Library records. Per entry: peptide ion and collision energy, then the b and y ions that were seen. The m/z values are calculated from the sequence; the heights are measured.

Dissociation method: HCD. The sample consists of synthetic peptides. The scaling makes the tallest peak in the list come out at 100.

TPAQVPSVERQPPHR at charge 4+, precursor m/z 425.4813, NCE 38
175.119 / 43 (y1+)
199.108 / 14 (b2+)
253.645 / 2 (y4++)
270.145 / 12 (b3+)
312.178 / 4 (y2+)
395.725 / 14 (y6++)
398.203 / 23 (b4+)
401.551 / 7 (y10+++)
409.231 / 13 (y3+)
460.246 / 11 (y7++)
497.272 / 5 (b5+)
506.283 / 28 (y4+)
509.781 / 18 (y8++)
553.297 / 64 (y9++)
601.823 / 100 (y10++)
634.342 / 10 (y5+)
651.357 / 17 (y11++)
715.387 / 4 (y12++)
750.905 / 6 (y13++)

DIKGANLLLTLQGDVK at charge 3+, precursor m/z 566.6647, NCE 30
147.113 / 18 (y1+)
229.118 / 9 (b2+)
246.181 / 25 (y2+)
300.161 / 3 (b6++)
330.190 / 5 (y6++)
380.714 / 4 (y7++)
413.245 / 8 (b8++)
418.230 / 22 (y4+)
437.256 / 5 (y8++)
520.311 / 8 (b10++)
546.288 / 44 (y5+)
599.315 / 10 (b6+)
659.372 / 47 (y6+)
712.399 / 39 (b7+)
735.438 / 8 (y14++)
760.420 / 100 (y7+)
825.483 / 56 (b8+)
873.504 / 49 (y8+)
938.567 / 10 (b9+)
986.588 / 6 (y9+)
1039.615 / 7 (b10+)

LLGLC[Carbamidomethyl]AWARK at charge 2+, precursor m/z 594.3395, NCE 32
147.113 / 9 (y1+)
227.175 / 25 (b2+)
284.197 / 33 (b3+)
303.214 / 4 (y2+)
374.251 / 8 (y3+)
396.203 / 14 (y6++)
397.281 / 3 (b4+)
452.745 / 9 (y7++)
481.255 / 44 (y8++)
521.287 / 2 (b9++)
537.797 / 39 (y9++)
560.330 / 15 (y4+)
631.367 / 25 (y5+)
791.398 / 58 (y6+)
904.482 / 10 (y7+)
961.504 / 100 (y8+)
1041.566 / 3 (b9+)
1074.588 / 7 (y9+)

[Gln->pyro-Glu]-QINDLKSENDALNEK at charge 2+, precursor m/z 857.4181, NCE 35
147.113 / 20 (y1+)
225.123 / 9 (b2+)
276.155 / 20 (y2+)
339.166 / 37 (b3+)
390.198 / 42 (y3+)
454.193 / 100 (b4+)
503.282 / 16 (y4+)
567.277 / 10 (b5+)
570.762 / 2 (b10++)
574.320 / 17 (y5+)
630.825 / 7 (y11++)
688.339 / 2 (y12++)
689.346 / 5 (y6+)
745.360 / 1 (y13++)
782.404 / 5 (b7+)
784.365 / 1 (b14++)
803.389 / 7 (y7+)
911.447 / 3 (b8+)
932.432 / 7 (y8+)
1019.464 / 35 (y9+)
1025.490 / 2 (b9+)
1140.517 / 8 (b10+)
1147.559 / 17 (y10+)
1211.554 / 4 (b11+)
1260.643 / 2 (y11+)
1324.638 / 2 (b12+)
1375.670 / 1 (y12+)
1438.681 / 1 (b13+)